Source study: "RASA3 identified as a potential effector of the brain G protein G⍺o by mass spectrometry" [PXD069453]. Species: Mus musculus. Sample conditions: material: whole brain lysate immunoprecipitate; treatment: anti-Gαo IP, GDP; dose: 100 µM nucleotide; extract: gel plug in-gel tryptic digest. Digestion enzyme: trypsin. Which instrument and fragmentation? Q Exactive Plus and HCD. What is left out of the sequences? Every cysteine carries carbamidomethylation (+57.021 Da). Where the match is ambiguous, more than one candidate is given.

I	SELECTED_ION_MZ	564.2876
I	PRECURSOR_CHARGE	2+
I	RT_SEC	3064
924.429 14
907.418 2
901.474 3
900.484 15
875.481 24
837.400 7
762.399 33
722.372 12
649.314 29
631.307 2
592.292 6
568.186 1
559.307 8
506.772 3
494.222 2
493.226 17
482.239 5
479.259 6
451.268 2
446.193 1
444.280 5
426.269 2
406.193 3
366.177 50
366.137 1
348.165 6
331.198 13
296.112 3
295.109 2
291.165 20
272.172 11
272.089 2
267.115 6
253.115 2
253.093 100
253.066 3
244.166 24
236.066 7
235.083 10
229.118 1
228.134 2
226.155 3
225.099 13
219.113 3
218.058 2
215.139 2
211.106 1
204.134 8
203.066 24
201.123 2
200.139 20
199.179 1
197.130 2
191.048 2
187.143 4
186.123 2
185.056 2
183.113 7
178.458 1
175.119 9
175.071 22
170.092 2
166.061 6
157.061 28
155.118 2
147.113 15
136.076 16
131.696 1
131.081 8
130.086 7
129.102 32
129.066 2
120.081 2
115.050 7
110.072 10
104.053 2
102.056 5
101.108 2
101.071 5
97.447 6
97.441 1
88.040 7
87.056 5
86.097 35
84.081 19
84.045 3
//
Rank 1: DHLLGVSDSGK [near certain]
Elemental formula: C47H78N14O18
Monoisotopic mass: 1126.5619 Da
Precursor mass error: -1.1 ppm
Matched intensity: 66%
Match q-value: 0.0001
Precursor neutral mass: 1126.561 Da
Residues the ladder does not order: none
Assignments:
* 84.081 = immonium K-NH3
* 86.097 = immonium L/I
* 88.040 = a1
* 101.108 = immonium K
* 110.072 = immonium H
* 129.102 = y1-H2O
* 130.086 = y1-NH3
* 147.113 = y1
* 175.071 = SD-CO internal
* 185.056 = SD-H2O internal
* 186.123 = y2-H2O
* 203.066 = SD internal
* 204.134 = y2
* 225.099 = a2
* 235.083 = b2-H2O
* 253.093 = b2
* 291.165 = y3
* 348.165 = b3-H2O
* 366.177 = b3
* 406.193 = y4
* 451.268 = a4
* 479.259 = b4
* 493.226 = y5
* 506.772 = y10++
* 592.292 = y6
* 631.307 = y7-H2O
* 649.314 = y7
* 722.372 = b7
* 762.399 = y8
* 837.400 = b8
* 875.481 = y9
* 924.429 = b9